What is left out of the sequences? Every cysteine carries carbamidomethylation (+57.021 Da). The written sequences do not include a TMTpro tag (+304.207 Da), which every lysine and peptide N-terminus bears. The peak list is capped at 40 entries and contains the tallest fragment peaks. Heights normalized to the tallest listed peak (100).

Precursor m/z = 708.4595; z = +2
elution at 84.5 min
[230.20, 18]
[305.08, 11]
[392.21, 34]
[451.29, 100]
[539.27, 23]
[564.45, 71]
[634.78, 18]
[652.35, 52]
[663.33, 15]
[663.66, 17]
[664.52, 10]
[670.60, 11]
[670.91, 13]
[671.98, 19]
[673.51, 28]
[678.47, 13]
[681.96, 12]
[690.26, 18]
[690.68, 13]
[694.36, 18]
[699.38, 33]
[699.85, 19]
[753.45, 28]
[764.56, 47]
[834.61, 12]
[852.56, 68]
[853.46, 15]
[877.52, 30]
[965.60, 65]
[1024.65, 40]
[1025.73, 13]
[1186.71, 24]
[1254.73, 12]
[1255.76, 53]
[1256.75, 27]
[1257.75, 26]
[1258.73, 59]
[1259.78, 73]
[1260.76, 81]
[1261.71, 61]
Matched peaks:
451.29 y(1)
564.45 y(2)
852.56 b(5)
965.60 b(6)
652.35 b(3)
764.56 y(4)
1024.65 y(6)
392.21 b(1)
699.38 prec-H2O++
877.52 y(5)
753.45 b(4)
539.27 b(2)
663.33 y(3)
853.46 b(5) isotope
1025.73 y(6) isotope
Potential peptides:
#1 SFLTVIK	99%
Precursor mass error: -0.0 ppm; Explained intensity: 49%; Backbone bonds with an ion: 6 of 6; Protein match: NAD-specific glutamate dehydrogenase, large form (KY5_3163c, A0A291Q8Z4); Organism: Streptomyces formicae

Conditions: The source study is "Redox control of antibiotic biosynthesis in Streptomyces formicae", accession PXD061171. The analysed material came from Streptomyces formicae. The proteins underwent trypsin digestion. The mass spectrometer used was Orbitrap Eclipse, with CID as the fragmentation method. Fragment masses are of low resolution, good to about 0.5 m/z.